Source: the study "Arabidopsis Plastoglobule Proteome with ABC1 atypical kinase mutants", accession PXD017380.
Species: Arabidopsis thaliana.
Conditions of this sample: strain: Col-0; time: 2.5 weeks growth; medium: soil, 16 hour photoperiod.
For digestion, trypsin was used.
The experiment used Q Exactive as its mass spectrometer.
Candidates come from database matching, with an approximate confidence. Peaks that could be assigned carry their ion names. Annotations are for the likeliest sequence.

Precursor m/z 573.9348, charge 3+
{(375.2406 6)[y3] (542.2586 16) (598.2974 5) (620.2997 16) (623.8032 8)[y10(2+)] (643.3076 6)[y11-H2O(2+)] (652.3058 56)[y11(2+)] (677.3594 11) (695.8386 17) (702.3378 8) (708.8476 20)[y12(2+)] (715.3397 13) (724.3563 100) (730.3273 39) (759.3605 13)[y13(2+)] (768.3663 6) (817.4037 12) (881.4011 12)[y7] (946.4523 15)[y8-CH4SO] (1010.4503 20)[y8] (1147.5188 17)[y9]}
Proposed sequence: DSTIGVHEETM[+15.9949]ESLR (confidence 99%)
Formula: C69H114N20O29S; Monoisotopic mass: 1718.7781 Da; Precursor mass error: +2.6 ppm; Matched intensity: 41%; Backbone bonds with an ion: 8 of 14; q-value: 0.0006; Precursor neutral mass: 1718.783 Da